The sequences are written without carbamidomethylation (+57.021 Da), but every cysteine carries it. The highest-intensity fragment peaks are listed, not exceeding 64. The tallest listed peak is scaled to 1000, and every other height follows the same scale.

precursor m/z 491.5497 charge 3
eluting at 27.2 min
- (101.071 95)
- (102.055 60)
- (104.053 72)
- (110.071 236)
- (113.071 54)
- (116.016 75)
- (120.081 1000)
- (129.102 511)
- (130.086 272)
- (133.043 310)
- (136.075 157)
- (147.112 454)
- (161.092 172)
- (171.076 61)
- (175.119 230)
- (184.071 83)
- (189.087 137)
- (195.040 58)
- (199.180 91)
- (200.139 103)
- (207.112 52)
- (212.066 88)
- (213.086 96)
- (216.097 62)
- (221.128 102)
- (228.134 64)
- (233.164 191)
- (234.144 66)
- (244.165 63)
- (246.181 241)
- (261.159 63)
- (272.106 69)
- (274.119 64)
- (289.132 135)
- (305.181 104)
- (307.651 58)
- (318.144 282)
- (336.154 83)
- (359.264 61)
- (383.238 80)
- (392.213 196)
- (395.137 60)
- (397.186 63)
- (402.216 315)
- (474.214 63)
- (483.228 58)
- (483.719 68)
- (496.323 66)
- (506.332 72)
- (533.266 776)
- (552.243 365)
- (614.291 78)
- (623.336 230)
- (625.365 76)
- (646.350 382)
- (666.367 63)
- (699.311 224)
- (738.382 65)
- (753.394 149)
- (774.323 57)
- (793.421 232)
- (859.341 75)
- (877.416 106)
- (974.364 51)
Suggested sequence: CKLPDCFCSGTK
Match probability: 0.99
PTMs: only the fixed ones
Share of listed intensity explained: 43%
Bond coverage: 9 of 11
Protein: Uncharacterized protein LOC116302668 (LOC116302668, A0A6P8IM20)
Order taken from the database: C1-K2, G10-T11
Peak identities: {"y1": 147.11, "y3": 305.18, "y4": 392.21, "y5": 552.24, "y6": 699.31, "y7": 859.34, "y8": 974.36, "b2": 289.13, "b3": 402.22, "b5": 614.29, "b5 2+": 307.65, "b6": 774.32, "y1-H2O": 129.10, "y1-NH3": 130.09, "b2-NH3": 272.11, "a1": 133.04, "int FCS": 395.14, "Imm-F": 120.08}
Probable second peptide in the scan: TSFIGTAER, 2+, precursor 491.25. Ions: y1 175.12, b2 189.09, b3 336.15, y5 533.27, y6 646.35, y7 793.42

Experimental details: Organism: Actinia fragacea. Sample details: material: nematocysts; extract: SDT buffer protein extract, trypsin digest. enzyme=trypsin. Spectrometer: Q Exactive HF.